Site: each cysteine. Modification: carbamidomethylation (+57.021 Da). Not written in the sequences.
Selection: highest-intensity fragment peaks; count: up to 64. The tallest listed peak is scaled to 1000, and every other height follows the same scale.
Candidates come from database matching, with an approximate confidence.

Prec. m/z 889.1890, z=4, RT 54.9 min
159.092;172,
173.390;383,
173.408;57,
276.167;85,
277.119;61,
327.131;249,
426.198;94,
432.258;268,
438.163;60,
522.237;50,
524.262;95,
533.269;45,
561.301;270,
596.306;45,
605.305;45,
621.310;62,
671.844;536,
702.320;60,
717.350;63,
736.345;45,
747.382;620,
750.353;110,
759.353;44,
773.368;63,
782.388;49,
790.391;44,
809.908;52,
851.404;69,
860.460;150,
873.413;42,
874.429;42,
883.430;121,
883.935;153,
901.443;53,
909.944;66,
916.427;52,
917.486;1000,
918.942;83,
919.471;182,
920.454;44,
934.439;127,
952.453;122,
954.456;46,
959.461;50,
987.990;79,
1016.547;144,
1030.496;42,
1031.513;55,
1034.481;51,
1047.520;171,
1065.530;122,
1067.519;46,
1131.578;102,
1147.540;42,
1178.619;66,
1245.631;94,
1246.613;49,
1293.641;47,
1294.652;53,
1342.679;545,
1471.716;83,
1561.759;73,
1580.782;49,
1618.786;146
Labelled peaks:
276.167,y2
432.258,y4
561.301,y5
747.382,y6
860.460,y7
917.486,y8
1016.547,y9
1131.578,y10
1245.631,y11
1342.679,y12
671.844,y12^2+
1471.716,y13
1618.786,y14
809.908,y14^2+
987.990,y17^2+
522.237,b4
621.310,b5
750.353,b6
851.404,b7
952.453,b8
1065.530,b9
1178.619,b10
1293.641,b11
934.439,b8-H2O
1047.520,b9-H2O
1561.759,b14-H2O
277.119,internal FE
327.131,internal PND
426.198,internal PNDV
596.306,internal PNDVGL
159.092,Imm-W
1294.652,b11 13C
Candidate peptides:
1. LFNM(ox)VETTILDGTQWAVFEPNDVGLWEGVTR (confidence 0.99)
Elemental formula: C161H241N39O50S; Monoisotopic mass: 3552.7235 Da; Error: +0.9 ppm; Source protein: Phage tail sheath protein (FEAC_28460, A0A0D8FR14); Residues: 421-451; Taxon: Ferrimicrobium acidiphilum; Neutral mass: 3552.727 Da; Order not fixed by the main ion series: L1-M4, G12-Q14, W15-V17, G28-V29, T30-R31

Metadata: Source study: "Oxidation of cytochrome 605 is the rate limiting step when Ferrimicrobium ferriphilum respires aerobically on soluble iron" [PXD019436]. Sample origin: Ferrimicrobium acidiphilum DSM 19497. Experimental condition: run type: fraction series; strain: DSM 19497; material: cells; fraction: basic reverse phase fraction 03. Peptides were produced with trypsin as the protease. Peptides were fragmented with HCD and the spectra were recorded on Orbitrap Fusion.